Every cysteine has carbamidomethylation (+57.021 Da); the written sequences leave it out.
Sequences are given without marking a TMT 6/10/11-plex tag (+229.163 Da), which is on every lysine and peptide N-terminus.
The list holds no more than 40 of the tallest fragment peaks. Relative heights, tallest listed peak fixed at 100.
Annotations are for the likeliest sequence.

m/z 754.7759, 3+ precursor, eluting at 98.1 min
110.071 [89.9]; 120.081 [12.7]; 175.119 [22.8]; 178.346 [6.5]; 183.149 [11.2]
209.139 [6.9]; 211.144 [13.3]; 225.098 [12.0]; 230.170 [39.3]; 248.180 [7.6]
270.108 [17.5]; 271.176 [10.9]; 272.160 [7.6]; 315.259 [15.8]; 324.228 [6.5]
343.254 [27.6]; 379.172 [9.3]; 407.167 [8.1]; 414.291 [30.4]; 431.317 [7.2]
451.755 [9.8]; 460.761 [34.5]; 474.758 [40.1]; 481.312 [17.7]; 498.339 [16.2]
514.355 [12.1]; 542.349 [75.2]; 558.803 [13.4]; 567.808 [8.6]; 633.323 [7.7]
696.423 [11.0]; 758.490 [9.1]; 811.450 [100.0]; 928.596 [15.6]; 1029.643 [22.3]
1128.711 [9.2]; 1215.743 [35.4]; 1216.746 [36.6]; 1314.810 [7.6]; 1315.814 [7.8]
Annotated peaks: y1 at 175.119 | y4 at 498.339 | y6 at 758.490 | y8 at 928.596 | y9 at 1029.643 | y10 at 1128.711 | y11 at 1215.743 | y12 at 1314.810 | b1 at 343.254 | b2 at 414.291 | b3 at 542.349 | b5 at 696.423 | b6 at 811.450 | b7²⁺ at 474.758 | b9²⁺ at 567.808 | y2-NH3 at 271.176 | y4-NH3 at 481.312 | b9-H2O²⁺ at 558.803 | a1 at 315.259 | a3 at 514.355 | internal LP-CO at 183.149 | internal LP at 211.144 | internal PGD at 270.108 | internal TGI at 272.160 | internal LPI at 324.228 | internal PGDH at 407.167 | H immonium at 110.071 | F immonium at 120.081 | tag ion at 230.170 | y11+i at 1216.746 | y12+i at 1315.814
Top candidate: IAQPGDHVSVTGIFLPILR
Certainty: near certain
Alternatives: none
Mods: only the fixed ones
Theoretical neutral mass: 2261.3099 Da
Mass error: -1.8 ppm
Matched intensity: 88%
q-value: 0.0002
From protein: DNA replication licensing factor MCM7 (MCM7, P33993)
Protein positions: 264-282
Taxon: Homo sapiens
Residues whose order the peaks leave open: P4-G5, G12-I13, F14-L15, P16-L18

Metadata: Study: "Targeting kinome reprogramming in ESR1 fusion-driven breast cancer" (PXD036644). The study's record names Homo sapiens and Mus musculus. Proteolysis: trypsin. Acquisition: HCD on LTQ Orbitrap.